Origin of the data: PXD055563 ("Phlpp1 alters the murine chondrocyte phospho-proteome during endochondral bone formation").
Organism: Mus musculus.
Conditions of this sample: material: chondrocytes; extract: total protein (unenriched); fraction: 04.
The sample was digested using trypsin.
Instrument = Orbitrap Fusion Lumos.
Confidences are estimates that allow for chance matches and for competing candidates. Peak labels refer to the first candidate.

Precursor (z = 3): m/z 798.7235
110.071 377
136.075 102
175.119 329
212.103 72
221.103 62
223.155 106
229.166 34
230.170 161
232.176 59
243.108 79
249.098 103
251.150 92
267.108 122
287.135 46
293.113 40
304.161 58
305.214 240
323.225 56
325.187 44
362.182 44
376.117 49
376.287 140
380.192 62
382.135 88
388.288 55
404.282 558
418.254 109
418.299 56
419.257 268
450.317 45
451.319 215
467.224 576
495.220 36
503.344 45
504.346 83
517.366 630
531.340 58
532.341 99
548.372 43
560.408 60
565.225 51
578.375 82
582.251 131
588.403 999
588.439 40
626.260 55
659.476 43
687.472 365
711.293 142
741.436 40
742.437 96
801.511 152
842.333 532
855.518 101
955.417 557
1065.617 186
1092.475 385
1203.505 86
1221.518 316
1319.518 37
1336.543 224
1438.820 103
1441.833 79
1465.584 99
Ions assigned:
ion	m/z
y(1)+	175.119
y(2)+	304.161
y(3)+	467.224
y(4)+	582.251
y(5)+	711.293
y(6)+	842.333
y(7)+	955.417
y(8)+	1092.475
y(9)+	1221.518
y(10)+	1336.543
y(11)+	1465.584
b(1)+	404.282
b(2)+	517.366
b(3)+	588.403
b(4)+	687.472
b(5)+	801.511
y(2)-NH3+	287.135
y(4)-NH3+	565.225
y(9)-H2O+	1203.505
y(10)-NH3+	1319.518
a(1)+	376.287
a(3)+	560.408
a(4)+	659.476
int. HL-CO	223.155
int. NQ	243.108
int. EH-H2O	249.098
int. HL	251.150
int. EH	267.108
int. YE	293.113
int. EHL-H2O	362.182
int. MED	376.117
int. EHL	380.192
int. N(deam)EH	382.135
int. N(deam)EHL	495.220
Imm-H	110.071
Imm-Y	136.075
tag ion	305.214
Putative IDs:
* (tmtpro)-VLAVNQEN(deam)EHLMEDYER (99%)
Mods: a TMTpro tag on the N-terminus and deamidation on N8
Precursor mass error: -0.3 ppm
Intensity explained: 77%
Protein's organism: Mus musculus